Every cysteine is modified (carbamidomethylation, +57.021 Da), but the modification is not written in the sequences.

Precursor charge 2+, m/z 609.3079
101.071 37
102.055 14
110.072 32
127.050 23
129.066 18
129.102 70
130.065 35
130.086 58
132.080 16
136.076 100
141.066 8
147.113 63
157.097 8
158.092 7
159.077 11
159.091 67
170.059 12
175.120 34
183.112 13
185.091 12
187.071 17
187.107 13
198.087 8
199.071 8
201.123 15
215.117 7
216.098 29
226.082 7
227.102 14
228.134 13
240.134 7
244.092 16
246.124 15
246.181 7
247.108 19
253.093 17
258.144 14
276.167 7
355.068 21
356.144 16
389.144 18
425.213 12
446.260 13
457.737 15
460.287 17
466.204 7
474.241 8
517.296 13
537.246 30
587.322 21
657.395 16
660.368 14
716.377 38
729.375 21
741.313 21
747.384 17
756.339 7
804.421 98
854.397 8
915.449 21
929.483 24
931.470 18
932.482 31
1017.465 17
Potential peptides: {"ADVQGSAEALTR": "near certain"}
Modified residues: none; Molecular formula: C49H84N16O20; Calculated mass: 1216.6048 Da; Mass error: -2.9 ppm; Explained intensity: 28%; Bonds covered: 7 of 11; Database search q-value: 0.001; Source protein: Translation initiation factor IF-2, chloroplastic (PTTT1_LOCUS47509, A0A8J9XBY4); Residues: 331-342; Organism: Phaeodactylum tricornutum; Observed mass: 1216.601 Da; Order not shown by the fragments: A1-D2, G5-S6, A7-E8, A9-L10
Peak annotations:
| m/z | ion |
|---|---|
| 804.421 | y8+ |
| 101.071 | Q immonium |
| 175.120 | y1+ |
| 932.482 | y9+ |
| 216.098 | internal GSA |
| 741.313 | b8-NH3+ |
| 915.449 | y9-NH3+ |
| 187.071 | b2+ |
| 460.287 | y4+ |
| 457.737 | y9-H2O++ |
| 102.055 | E immonium |
| 258.144 | a3+ |
| 660.368 | y6+ |
| 159.077 | a2+ |
| 198.087 | internal GSA-H2O |
| 276.167 | y2+ |
| 158.092 | y1-NH3+ |

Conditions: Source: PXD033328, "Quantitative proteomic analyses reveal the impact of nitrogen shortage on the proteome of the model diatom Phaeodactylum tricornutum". Derived from Phaeodactylum tricornutum. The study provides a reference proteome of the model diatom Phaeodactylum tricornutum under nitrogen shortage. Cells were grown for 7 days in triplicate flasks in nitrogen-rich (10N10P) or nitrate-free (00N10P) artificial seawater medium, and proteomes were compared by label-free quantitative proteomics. 20 µg protein stacked in NuPAGE gel, in-gel trypsin digestion, tip-based strong cation exchange into 4 fractions, C18 desalting; nanoLC (Reprosil C18, 140 min gradient) on Q Exactive HF, data-dependent MS/MS. Sample details: strain: Pt1 CCMP2561; material: cells; time: 7 days. The peptides result from digestion with trypsin. MS2 spectra: HCD, acquired on Q Exactive HF.